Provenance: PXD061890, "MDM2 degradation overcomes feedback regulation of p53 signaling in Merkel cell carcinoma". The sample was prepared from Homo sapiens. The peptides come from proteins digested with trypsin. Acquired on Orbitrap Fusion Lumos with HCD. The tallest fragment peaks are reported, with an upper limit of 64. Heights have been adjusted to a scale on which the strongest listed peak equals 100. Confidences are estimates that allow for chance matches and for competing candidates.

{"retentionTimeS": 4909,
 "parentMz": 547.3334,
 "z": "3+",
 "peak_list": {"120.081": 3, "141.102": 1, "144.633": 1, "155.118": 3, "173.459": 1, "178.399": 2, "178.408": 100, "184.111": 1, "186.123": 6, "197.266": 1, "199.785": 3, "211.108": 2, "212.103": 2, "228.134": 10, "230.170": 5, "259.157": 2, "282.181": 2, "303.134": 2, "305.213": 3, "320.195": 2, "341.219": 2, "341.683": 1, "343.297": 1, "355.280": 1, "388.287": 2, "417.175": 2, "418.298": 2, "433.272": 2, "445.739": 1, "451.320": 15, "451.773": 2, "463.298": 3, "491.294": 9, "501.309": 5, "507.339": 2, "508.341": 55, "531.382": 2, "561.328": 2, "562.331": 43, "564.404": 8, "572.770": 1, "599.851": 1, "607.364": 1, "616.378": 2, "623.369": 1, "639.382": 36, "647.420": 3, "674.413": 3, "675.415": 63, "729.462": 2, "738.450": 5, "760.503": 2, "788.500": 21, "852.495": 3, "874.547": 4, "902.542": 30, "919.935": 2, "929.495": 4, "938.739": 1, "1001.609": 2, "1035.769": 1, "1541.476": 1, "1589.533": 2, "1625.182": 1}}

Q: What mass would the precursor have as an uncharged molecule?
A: Using (m/z − 1.00728) × 3, the mass is 1638.978 Da.

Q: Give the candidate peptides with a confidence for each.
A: [TMTpro]-WAILNVMGK[TMTpro]
Confidence: very strong

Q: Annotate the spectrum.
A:
675.415  b3
508.341  y2
562.331  b2
639.382  y3
902.542  b5
788.500  b4
451.320  y1
228.134  int(LN)
491.294  b1
738.450  y4
874.547  a5
647.420  a3
852.495  y5
305.213  intact tag
463.298  a1
1001.609  b6
760.503  a4
320.195  y3++
341.219  int(ILN)

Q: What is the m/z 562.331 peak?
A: The identity of the m/z 562.331 peak is b2: the first 2 residues (WA), charge 1+.

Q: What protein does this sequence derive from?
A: Serine-protein kinase ATM (ATM, Q13315), residues 1058 to 1066.

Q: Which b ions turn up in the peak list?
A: b1, b2, b3, b4, b5 and b6.